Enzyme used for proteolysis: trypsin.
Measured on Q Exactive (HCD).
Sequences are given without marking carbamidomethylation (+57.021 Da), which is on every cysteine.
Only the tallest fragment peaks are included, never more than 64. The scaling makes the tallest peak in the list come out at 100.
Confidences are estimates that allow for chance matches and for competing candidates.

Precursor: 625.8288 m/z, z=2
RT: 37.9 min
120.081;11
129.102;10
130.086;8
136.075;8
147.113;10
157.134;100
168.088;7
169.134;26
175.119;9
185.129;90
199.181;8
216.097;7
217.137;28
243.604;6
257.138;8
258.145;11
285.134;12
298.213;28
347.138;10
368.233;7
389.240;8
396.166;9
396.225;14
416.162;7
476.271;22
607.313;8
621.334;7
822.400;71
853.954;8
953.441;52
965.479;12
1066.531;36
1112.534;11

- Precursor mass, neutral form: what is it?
  Using (m/z − 1.00728) × 2, the mass is 1249.643 Da.

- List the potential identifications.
  ALLMSQMSLEK
ID confidence: 99%

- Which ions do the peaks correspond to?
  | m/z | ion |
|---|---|
| 129.102 | y1-H2O |
| 130.086 | y1-NH3 |
| 147.113 | y1 |
| 157.134 | a2 |
| 185.129 | b2 |
| 216.097 | SQ internal |
| 258.145 | y2-H2O |
| 298.213 | b3 |
| 347.138 | MSQ internal |
| 389.240 | y3 |
| 476.271 | y4 |
| 607.313 | y5 |
| 822.400 | y7 |
| 953.441 | y8 |
| 1066.531 | y9 |

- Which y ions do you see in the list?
  y1, y3, y4, y5, y7, y8 and y9.

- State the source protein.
  Cellulose synthase A catalytic subunit 3 [UDP-forming] (CESA3, Q941L0), residues 695 to 705; number of other genes with the same peptide: 1.

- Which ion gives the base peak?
  The ion observed at m/z 157.134 is a2. It represents the first 2 residues (AL), charge 1+, minus CO.

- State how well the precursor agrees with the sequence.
  The computed m/z is 625.8278; the error is therefore +1.6 ppm.